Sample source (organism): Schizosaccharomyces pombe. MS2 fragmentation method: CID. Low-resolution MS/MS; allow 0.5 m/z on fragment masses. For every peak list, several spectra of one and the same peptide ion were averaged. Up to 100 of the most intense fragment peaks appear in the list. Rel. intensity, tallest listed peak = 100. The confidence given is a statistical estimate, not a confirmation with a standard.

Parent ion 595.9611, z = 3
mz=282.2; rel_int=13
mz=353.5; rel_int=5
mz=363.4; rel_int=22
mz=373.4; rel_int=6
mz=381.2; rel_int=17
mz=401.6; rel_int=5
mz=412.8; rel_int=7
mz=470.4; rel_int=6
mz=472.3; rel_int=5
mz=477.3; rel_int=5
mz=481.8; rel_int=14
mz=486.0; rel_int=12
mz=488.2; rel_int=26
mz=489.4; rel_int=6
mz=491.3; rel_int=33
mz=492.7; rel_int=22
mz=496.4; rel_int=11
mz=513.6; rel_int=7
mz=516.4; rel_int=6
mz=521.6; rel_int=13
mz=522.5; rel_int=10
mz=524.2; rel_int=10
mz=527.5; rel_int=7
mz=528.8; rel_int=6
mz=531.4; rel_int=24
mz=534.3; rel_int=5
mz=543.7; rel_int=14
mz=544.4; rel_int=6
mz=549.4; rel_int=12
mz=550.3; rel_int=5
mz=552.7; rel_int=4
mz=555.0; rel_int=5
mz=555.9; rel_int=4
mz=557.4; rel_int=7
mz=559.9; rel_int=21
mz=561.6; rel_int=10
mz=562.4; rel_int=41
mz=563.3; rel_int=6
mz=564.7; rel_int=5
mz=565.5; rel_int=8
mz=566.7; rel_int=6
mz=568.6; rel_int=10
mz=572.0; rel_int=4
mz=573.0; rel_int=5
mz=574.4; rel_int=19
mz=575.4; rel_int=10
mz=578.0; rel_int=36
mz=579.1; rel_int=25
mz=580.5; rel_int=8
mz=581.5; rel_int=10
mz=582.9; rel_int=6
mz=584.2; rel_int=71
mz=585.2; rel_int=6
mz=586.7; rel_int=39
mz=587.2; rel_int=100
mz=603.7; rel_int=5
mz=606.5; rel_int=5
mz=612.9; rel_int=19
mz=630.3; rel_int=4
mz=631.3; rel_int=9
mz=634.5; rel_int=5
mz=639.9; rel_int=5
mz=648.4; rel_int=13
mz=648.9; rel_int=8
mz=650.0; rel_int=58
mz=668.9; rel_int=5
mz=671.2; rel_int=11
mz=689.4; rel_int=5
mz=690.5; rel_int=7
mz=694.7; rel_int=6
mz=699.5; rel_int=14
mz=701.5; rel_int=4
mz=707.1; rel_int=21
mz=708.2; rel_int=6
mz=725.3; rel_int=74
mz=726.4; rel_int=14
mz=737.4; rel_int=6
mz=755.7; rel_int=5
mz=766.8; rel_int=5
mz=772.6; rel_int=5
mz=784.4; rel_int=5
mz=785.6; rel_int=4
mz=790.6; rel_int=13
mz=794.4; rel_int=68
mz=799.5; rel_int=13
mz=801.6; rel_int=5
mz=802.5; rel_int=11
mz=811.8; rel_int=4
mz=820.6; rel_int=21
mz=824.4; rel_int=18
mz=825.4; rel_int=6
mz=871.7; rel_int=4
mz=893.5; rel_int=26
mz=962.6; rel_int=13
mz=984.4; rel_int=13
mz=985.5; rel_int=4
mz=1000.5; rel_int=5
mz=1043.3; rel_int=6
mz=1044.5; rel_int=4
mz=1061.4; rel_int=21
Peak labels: 363.4 -> y6(2+), 481.8 -> b9(2+), 488.2 -> b5, 489.4 -> b5 isotope, 491.3 -> y4, 492.7 -> y8(2+), 531.4 -> b10(2+), 549.4 -> y9(2+), 562.4 -> y5, 563.3 -> y5 isotope, 612.9 -> b11(2+), 648.4 -> b12(2+), 650.0 -> y11(2+), 689.4 -> b7, 699.5 -> y12(2+), 725.3 -> y6, 726.4 -> y6 isotope, 799.5 -> y14(2+), 802.5 -> b8, 820.6 -> b15(2+), 824.4 -> y7, 825.4 -> y7 isotope, 962.6 -> b9, 984.4 -> y8, 985.5 -> y8 isotope, 1061.4 -> b10
Call: TSSLVSNIC[Carbamidomethyl]VYADQTK, 0.99
Calculated mass: 1784.8615 Da; Bonds covered: 10 of 15; Source protein: Long-chain-fatty-acid--CoA ligase 1 (lcf1, O60135); Residues whose order the peaks leave open: T1-S2, S3-L4, S6-N7, D13-T15